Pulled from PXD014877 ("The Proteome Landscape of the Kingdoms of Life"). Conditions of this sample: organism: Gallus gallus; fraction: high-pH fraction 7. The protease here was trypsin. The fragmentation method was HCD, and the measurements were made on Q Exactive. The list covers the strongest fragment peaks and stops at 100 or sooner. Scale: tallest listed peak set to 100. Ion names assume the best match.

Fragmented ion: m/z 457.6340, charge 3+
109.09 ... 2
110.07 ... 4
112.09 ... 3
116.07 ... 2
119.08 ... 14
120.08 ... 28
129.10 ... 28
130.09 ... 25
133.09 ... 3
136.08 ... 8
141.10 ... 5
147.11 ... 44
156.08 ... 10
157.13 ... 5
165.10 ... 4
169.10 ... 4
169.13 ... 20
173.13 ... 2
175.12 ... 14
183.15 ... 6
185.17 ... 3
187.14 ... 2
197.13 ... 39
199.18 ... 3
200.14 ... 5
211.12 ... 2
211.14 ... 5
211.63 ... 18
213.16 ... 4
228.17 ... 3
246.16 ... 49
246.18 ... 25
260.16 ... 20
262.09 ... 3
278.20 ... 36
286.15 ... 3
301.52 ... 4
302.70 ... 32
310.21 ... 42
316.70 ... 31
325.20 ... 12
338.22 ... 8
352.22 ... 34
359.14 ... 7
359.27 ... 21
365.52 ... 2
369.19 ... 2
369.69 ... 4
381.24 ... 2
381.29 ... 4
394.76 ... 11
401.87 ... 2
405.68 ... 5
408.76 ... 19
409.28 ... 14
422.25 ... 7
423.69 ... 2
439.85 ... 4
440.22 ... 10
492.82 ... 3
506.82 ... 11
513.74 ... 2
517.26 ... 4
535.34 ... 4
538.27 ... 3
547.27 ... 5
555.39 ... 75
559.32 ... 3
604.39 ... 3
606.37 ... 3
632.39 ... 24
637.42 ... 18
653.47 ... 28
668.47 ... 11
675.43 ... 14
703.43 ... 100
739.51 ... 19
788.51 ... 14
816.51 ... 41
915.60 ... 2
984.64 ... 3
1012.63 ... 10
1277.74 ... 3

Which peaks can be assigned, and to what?
112.09 (imm(R-NH3)), 129.10 (y1-H2O), 130.09 (y1-NH3), 141.10 (a2), 147.11 (y1), 169.10 (b2), 169.13 (internal PV-CO), 183.15 (internal PL-CO), 185.17 (internal VI-CO), 197.13 (internal PV), 211.14 (internal PL), 211.63 (b4++), 213.16 (internal VI), 228.17 (y2-H2O), 246.18 (y2), 260.16 (b5++), 278.20 (y5++), 310.21 (internal LPV), 316.70 (b6++), 325.20 (b3), 352.22 (b7++), 359.27 (y3), 408.76 (b8++), 409.28 (internal PVIV), 422.25 (b4), 506.82 (b10++), 555.39 (y5), 632.39 (b6), 637.42 (y12++), 668.47 (y6), 675.43 (a7), 703.43 (b7), 739.51 (y7), 788.51 (a8), 816.51 (b8), 984.64 (a10), 1012.63 (b10)

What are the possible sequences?
PARPPLALPVIVK 99%

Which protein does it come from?
Gag polyprotein (A0A8V0XP52, Gallus gallus), residues 279 to 291 (not unique: other genes encoding it, 2).

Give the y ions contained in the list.
y1, y2, y3, y5, y6, y7 and y12.

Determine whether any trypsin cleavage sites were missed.
No site was missed.